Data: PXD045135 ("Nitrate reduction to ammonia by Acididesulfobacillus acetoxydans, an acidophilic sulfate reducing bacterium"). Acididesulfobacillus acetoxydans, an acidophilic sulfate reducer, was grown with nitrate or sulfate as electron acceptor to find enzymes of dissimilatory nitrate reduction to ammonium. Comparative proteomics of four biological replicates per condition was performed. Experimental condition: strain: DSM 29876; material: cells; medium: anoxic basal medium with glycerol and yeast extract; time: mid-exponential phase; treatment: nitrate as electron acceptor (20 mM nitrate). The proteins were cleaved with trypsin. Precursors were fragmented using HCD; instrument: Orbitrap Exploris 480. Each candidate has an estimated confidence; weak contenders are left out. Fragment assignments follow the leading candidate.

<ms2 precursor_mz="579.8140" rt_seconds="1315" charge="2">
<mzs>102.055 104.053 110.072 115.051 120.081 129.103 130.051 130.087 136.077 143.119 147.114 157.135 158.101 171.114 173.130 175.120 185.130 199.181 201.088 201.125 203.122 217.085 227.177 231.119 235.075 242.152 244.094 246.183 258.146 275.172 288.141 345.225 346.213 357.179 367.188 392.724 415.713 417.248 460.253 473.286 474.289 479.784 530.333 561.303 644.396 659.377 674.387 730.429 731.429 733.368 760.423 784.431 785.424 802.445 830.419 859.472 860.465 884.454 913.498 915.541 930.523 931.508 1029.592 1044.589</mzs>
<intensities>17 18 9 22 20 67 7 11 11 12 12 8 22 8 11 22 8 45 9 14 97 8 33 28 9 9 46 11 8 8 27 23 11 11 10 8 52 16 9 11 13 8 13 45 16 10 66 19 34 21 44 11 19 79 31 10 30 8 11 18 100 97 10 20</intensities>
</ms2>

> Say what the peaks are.
175.120 is y1 +R, 345.225 is y3 +GL, 460.253 is y4 +D, 561.303 is y5 +T, 674.387 is y6 +L, 802.445 is y7 +Q, 115.051 is b2 +GG, 244.094 is b3 +E, 357.179 is b4 +I, 784.431 is y7-H2O, 785.424 is y7-NH3, 392.724 is y7-H2O^2+, 102.055 is immonium E

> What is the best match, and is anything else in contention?
1) GGEIQLTDGLR (prob. 0.99)

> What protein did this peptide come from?
UTP--glucose-1-phosphate uridylyltransferase (DEACI_0267, A0A8S0WVJ6), residues 226 to 236.

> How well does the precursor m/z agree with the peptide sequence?
The mass error is +8.1 ppm, as the calculated m/z is 579.8093.

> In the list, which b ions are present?
b2, b3 and b4.